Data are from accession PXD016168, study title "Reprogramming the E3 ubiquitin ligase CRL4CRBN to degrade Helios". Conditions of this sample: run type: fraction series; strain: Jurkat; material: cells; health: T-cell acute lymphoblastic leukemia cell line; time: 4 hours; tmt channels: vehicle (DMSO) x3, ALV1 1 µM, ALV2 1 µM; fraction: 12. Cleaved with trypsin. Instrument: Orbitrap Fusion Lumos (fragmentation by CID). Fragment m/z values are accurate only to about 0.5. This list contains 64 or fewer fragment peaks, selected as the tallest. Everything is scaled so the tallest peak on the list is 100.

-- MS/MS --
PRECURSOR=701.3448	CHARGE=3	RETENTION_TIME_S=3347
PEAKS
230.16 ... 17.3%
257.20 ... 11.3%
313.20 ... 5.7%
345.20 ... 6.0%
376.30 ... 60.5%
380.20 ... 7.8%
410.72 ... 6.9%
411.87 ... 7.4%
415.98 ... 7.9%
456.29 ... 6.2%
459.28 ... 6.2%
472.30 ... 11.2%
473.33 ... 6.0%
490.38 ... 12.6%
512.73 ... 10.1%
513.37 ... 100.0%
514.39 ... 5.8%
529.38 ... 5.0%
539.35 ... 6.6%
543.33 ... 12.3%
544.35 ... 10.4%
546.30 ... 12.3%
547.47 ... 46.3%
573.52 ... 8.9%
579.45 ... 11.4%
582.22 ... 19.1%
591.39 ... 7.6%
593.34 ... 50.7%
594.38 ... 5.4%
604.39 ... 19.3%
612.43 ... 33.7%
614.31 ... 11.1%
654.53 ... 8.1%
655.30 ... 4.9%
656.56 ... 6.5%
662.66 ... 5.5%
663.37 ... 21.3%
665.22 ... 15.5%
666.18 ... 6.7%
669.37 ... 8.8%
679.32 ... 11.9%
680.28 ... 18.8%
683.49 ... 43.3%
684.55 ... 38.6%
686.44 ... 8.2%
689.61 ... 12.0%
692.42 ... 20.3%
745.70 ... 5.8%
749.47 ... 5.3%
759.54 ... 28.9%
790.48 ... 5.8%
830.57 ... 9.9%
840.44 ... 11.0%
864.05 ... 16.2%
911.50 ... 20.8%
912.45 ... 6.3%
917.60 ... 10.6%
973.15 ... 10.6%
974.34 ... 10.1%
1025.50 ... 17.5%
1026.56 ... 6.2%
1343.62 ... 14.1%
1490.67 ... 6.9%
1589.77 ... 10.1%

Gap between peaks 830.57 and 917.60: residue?
Difference 87.03, in line with serine (S) (residue mass 87.03).

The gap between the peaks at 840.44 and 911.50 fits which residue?
Gap of 71.06 observed, consistent with residue mass 71.04 for alanine (A).

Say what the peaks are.
y1 +K[TMT6plex]: 376.30
y2 +H: 513.37
y2²⁺: 257.20
y3 +V: 612.43
y4 +F: 759.54
y4²⁺: 380.20
y5 +A: 830.57
y6 +S: 917.60
y6²⁺: 459.28
y7²⁺ +C[Carbamidomethyl]: 539.35
b1 +[TMT6plex]-D: 345.20
b3 +AY: 579.45
b4 +T: 680.28
b5 +C[Carbamidomethyl]: 840.44
b6 +A: 911.50
b6²⁺: 456.29
b7 +N: 1025.50
b8²⁺ +C[Carbamidomethyl]: 593.34
b10 +SA: 1343.62
b11 +F: 1490.67
b12 +V: 1589.77
b13²⁺ +H: 864.05
b10-H2O²⁺ or b4-NH3: 663.37
y2 iso1: 514.39
b6 iso1: 912.45
b7 iso1: 1026.56

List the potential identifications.
[TMT6plex]-DAYTC[Carbamidomethyl]ANC[Carbamidomethyl]SAFVHK[TMT6plex]
Probability correct: 99%

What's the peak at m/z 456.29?
Ion b6²⁺ is the peak at m/z 456.29: the first 6 residues (DAYTCA), charge 2+.

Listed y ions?
y1, y2, y3, y4, y5, y6 and y7.